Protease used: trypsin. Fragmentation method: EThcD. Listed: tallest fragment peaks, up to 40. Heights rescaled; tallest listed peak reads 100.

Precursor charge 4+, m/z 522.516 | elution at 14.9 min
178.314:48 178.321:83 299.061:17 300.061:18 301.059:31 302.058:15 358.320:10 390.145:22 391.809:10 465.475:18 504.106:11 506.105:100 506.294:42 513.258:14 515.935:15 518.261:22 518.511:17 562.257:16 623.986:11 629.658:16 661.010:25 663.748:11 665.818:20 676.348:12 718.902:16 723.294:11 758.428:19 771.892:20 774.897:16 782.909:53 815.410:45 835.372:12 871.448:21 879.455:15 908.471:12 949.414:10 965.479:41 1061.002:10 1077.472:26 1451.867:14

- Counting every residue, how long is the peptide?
  Number of residues: 18.

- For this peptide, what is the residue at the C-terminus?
  Residue: arginine (R).

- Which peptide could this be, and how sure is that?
  SNQNTC[+57.0215]INQRPLVSKGDR
Match confidence: 99%

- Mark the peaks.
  {"z(9)^2": 506.294, "precursor-17^4": 518.261, "precursor-17^4 M+1": 518.511, "c(5)": 562.257, "z(16)^3": 623.986, "c(11)^2": 665.818, "z(7)": 758.428, "c(13)^2": 771.892, "c(14)^2": 815.410, "c(7)": 835.372, "z(15)^2": 871.448, "y(15)^2": 879.455, "c(8)": 949.414, "c(17)^2": 965.479, "c(9)": 1077.472}